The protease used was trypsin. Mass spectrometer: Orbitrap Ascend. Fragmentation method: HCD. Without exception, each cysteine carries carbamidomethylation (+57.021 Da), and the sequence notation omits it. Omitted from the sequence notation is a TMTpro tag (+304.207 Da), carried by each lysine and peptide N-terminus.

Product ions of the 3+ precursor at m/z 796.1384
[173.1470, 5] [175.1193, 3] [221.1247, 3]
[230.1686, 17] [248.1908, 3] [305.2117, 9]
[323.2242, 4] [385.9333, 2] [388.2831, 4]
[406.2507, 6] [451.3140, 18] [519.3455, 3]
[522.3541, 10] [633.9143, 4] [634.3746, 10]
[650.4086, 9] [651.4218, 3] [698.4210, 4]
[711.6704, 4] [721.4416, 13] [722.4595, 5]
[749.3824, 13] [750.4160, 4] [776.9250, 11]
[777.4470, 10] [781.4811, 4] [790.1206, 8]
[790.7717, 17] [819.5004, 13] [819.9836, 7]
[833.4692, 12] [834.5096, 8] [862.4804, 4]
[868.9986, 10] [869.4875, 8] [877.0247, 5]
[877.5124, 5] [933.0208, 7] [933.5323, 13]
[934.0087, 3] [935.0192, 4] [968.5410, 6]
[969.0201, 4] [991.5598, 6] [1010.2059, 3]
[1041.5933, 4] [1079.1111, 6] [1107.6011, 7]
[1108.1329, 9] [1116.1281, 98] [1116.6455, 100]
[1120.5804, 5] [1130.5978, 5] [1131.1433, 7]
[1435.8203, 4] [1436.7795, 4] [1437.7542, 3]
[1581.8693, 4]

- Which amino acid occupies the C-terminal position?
  Residue: lysine (K).

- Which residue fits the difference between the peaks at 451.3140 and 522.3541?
  The gap equals 71.0401 and corresponds to alanine (A), which has a residue mass of 71.0371.

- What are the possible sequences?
  TIDDLEEKLAQAK
Confidence: probable, 90%

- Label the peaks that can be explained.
  305.2117 tag ion | 451.3140 y1 | 519.3455 b2 | 522.3541 y2 | 633.9143 y6²⁺ | 634.3746 b3 | 650.4086 y3 | 721.4416 y4 | 749.3824 b4 | 776.9250 b8²⁺ | 790.1206 parent-H2O³⁺ | 819.5004 y9²⁺ | 833.4692 b9²⁺ | 862.4804 b5 | 868.9986 b10²⁺ | 877.0247 y10²⁺ | 933.0208 b11²⁺ | 968.5410 b12²⁺ | 1120.5804 b7

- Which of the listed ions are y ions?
  y1, y2, y3, y4, y6, y9 and y10.

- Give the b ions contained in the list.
  b2, b3, b4, b5, b7, b8, b9, b10, b11 and b12.

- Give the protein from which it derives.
  Tropomyosin alpha-4 chain (TPM4, P67936, Homo sapiens), residues 216 to 228; it is shared, with other genes numbering 1.

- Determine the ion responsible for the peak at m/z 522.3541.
  m/z 522.3541 represents y2, namely the last 2 residues (AK), charge 1+.